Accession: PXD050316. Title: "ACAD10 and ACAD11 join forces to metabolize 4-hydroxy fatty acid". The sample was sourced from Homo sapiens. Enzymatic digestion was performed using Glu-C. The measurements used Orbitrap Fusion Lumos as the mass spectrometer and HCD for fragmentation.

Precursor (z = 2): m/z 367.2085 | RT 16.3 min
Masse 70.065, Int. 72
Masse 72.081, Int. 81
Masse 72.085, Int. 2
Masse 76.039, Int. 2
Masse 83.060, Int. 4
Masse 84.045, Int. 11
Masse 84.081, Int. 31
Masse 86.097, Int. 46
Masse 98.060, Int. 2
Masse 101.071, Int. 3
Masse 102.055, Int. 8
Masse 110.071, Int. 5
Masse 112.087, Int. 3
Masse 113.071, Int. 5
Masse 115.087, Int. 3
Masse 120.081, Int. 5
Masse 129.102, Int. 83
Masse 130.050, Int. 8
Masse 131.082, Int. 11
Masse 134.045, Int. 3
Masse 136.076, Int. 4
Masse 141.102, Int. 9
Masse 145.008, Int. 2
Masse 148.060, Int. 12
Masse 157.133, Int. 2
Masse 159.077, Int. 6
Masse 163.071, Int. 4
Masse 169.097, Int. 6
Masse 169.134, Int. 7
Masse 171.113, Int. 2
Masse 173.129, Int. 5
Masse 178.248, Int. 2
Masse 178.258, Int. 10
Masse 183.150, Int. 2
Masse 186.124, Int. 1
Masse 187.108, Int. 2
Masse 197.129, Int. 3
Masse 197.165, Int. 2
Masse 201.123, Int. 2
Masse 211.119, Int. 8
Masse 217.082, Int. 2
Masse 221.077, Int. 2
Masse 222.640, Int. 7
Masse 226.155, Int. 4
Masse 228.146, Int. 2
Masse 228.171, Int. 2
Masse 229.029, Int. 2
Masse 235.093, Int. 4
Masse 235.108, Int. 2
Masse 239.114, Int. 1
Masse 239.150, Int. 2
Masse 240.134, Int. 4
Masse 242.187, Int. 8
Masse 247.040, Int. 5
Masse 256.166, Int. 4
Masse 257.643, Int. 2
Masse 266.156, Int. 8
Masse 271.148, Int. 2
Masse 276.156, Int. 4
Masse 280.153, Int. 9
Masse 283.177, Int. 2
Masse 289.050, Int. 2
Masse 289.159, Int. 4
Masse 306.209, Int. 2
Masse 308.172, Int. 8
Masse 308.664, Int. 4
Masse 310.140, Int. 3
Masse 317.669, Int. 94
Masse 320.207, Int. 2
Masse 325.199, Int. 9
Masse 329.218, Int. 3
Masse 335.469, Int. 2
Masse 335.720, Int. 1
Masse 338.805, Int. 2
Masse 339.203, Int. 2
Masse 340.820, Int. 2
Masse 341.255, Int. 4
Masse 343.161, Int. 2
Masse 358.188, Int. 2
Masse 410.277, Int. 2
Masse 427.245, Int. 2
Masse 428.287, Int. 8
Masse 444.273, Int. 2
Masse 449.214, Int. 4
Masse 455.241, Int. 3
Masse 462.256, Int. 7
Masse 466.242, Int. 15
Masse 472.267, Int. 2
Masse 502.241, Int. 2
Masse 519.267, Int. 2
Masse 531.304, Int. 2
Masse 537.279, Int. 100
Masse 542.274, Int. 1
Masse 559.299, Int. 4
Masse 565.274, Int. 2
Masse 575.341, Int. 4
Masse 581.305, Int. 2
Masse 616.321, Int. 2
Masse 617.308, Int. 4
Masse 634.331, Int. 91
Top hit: ASLKVSE
Confidence: high
Close rivals: none found
Mods: none
Formula: C31H56N8O12
Calculated monoisotopic mass: 732.4018 Da
Mass error: +0.9 ppm
Intensity explained: 24%
Bond coverage: 4 of 6
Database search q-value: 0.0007
Order taken from the database: A1-S2, K4-V5
Ion assignments: imm V = 72.081, imm E-H2O = 84.045, imm K-NH3 = 84.081, imm L/I = 86.097, imm E = 102.055, y1-H2O = 130.050, a2 = 131.082, y1 = 148.060, b2 = 159.077, y2-H2O = 217.082, y2 = 235.093, y4 = 462.256, y5 = 575.341